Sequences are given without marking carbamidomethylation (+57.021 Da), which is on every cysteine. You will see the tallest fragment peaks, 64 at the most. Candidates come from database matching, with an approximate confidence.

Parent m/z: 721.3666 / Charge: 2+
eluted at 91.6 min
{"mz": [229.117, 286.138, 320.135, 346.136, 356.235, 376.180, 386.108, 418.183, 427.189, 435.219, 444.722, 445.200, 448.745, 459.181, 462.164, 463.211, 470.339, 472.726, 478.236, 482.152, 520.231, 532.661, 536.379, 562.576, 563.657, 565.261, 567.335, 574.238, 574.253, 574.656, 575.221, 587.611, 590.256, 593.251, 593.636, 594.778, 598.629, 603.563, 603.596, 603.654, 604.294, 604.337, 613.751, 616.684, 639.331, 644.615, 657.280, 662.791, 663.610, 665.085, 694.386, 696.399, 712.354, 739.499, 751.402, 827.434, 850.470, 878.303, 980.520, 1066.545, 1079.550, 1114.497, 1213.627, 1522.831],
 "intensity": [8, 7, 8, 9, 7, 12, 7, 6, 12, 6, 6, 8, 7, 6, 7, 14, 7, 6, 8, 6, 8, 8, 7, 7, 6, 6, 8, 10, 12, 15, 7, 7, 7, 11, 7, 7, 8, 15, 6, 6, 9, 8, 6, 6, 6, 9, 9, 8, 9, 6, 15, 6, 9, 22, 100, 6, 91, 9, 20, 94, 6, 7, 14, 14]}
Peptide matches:
1. DIFSEVGSVVSFR (prob. 99%)
PTMs: none
Calculated monoisotopic mass: 1440.7249 Da
Share of listed intensity explained: 48%
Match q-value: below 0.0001
Protein match: CSTF2 protein (CSTF2T, Q2HJD4)
Residues: 34-46
Order not fixed by the main ion series: D1-I2, S8-R13
Ions assigned:
229.117	b2
286.138	internal EVG
376.180	b3
435.219	a4
445.200	b4-H2O
463.211	b4
574.253	b5-H2O
694.386	y6
712.354	prec-H2O²⁺
751.402	y7
850.470	y8
1066.545	y10
1213.627	y11

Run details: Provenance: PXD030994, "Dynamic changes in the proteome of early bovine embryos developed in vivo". Species sampled: Bos taurus. Sample conditions: strain: Holstein (donor dams); material: pooled embryos; setting: developed in vivo; time: blastocyst. Cleaved with trypsin. The instrument was timsTOF Pro.